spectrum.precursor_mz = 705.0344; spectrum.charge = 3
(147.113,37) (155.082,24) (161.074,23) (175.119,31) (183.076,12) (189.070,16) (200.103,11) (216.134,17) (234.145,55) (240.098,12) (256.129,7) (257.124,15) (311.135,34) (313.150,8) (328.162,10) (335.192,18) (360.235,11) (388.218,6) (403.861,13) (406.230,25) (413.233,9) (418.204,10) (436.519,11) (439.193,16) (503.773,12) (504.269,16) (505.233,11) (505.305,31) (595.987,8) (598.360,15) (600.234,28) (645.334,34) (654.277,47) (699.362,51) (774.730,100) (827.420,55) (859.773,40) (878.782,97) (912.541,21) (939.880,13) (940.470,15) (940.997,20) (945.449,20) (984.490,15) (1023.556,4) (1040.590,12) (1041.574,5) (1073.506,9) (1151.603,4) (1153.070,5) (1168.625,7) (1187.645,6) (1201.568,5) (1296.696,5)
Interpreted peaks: 147.113 (y1); 234.145 (y2); 598.360 (y6); 912.541 (y9); 1040.590 (y10); 1168.625 (y11); 1296.696 (y12); 183.076 (b2); 311.135 (b3); 439.193 (b4); 945.449 (b8); 1073.506 (b9); 1201.568 (b10); 940.470 (b17++); 216.134 (y2-H2O); 1023.556 (y10-NH3); 1151.603 (y11-NH3); 155.082 (a2); 699.362 (precursor-NH3+++); 328.162 (AQQ internal)
Proposed peptide: [Gln->pyro-Glu]-QAQQQHLQQQGTRPPGLSK (secure)
Theoretical neutral mass: 2112.0824 Da
Precursor error: -0.5 ppm
Explained intensity: 33%
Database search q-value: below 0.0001
Species: Mus musculus
Measured neutral mass: 2112.081 Da
Residues whose order the peaks leave open: Q1-A2, Q5-L7, G11-R13, P14-L17

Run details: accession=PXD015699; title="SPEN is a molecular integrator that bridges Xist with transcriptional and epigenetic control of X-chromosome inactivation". The sample material stems from Mus musculus. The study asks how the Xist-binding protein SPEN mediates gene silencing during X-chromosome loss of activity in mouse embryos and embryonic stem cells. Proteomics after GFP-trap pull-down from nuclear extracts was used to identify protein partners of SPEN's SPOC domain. Conditions of this sample: material: nuclear extract; extract: GFP-trap immunoprecipitate. Digested with trypsin. Precursors were fragmented using HCD; instrument: Q Exactive HF-X.